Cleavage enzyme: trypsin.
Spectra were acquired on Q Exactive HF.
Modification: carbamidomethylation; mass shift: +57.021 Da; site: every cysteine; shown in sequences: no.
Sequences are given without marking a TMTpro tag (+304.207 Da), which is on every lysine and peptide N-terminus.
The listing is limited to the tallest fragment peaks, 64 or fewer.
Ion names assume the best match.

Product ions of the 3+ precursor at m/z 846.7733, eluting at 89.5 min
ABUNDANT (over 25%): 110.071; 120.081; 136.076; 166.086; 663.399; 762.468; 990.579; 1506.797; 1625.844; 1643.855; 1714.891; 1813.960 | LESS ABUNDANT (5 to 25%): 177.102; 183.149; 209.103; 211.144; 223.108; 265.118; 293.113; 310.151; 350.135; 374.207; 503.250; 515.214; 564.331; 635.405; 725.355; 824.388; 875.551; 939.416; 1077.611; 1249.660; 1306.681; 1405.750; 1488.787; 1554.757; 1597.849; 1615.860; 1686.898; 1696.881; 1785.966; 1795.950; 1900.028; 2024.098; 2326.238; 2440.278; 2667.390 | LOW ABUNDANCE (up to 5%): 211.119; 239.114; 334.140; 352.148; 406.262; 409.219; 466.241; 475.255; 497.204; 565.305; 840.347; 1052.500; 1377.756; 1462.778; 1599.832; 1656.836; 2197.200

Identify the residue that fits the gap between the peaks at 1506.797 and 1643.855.
The separation is 137.058, consistent with histidine (H) at residue mass 137.059.

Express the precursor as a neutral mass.
Taking the proton mass 1.00728 off the m/z and then multiplying by 3 gives 2537.298 Da.

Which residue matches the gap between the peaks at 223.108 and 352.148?
The gap is 129.040, which matches glutamate (E), residue mass 129.043.

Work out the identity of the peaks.
166.086 (y1 +F); 223.108 (y2 +G); 352.148 (y3 +E); 515.214 (y4 +Y); 725.355 (y6 +PI); 406.262 (b1 +T); 564.331 (b3 +TG); 663.399 (b4 +V); 762.468 (b5 +V); 875.551 (b6 +L); 990.579 (b7 +D); 1077.611 (b8 +S); 1249.660 (b10 +GD); 1306.681 (b11 +G); 1405.750 (b12 +V); 1506.797 (b13 +T); 1643.855 (b14 +H); 1714.891 (b15 +A); 1813.960 (b16 +V); 2024.098 (b18 +PI); 334.140 (y3-H2O); 497.204 (y4-H2O); 1488.787 (b13-H2O); 1625.844 (b14-H2O); 1696.881 (b15-H2O); 1795.950 (b16-H2O); 635.405 (a4); 1377.756 (a12); 1615.860 (a14); 1686.898 (a15); 1785.966 (a16); 183.149 (internal-PI-CO); 209.103 (internal-HA); 211.119 (internal-TH-CO); 211.144 (internal-PI); 239.114 (internal-TH); 265.118 (internal-YE-CO); 293.113 (internal-YE); 310.151 (internal-THA); 350.135 (internal-YEG); 374.207 (internal-PIY); 409.219 (internal-VTHA); 503.250 (internal-PIYE); 110.071 (immonium H); 120.081 (immonium F); 136.076 (immonium Y)

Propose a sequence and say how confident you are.
TTGVVLDSGDGVTHAVPIYEGF
Estimated probability: 99%

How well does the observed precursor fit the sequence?
Calculated m/z 846.7731 implies an error of +0.3 ppm.

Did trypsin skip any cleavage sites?
Zero missed sites.